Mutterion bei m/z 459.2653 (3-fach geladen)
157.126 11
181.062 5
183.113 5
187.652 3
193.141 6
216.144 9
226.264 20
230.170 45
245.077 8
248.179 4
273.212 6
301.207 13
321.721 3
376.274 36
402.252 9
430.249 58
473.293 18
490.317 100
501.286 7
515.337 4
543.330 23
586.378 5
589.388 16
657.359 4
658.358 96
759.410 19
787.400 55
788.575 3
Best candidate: (+229.16)-AELDEVNK(+229.16)
Posterior probability: 99%
Modified residues: a TMT 6/10/11-plex tag on the N-terminus and a TMT 6/10/11-plex tag on K8
Formula: C54[13C]8H104N12[15N]2O20
Monoisotopic mass: 1374.7760 Da
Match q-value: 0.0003
Measured neutral mass: 1374.774 Da
Order taken from the database: none
Peak labels:
* 376.274 = y1
* 490.317 = y2
* 589.388 = y3
* 301.207 = b1
* 430.249 = b2
* 543.330 = b3
* 658.358 = b4
* 787.400 = b5
* 473.293 = y2-NH3
* 273.212 = a1
* 402.252 = a2
* 515.337 = a3
* 759.410 = a5
* 245.077 = internal DE
* 230.170 = cleaved tag

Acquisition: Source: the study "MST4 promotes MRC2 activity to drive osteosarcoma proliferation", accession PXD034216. Organism(s): Homo sapiens. The sample: strain: SaOS-2; material: osteosarcoma cells; tmt mix: MST4 overexpression and empty vector control, three replicates each. The digest was prepared with trypsin. The measurements used Orbitrap Fusion as the mass spectrometer and HCD for fragmentation.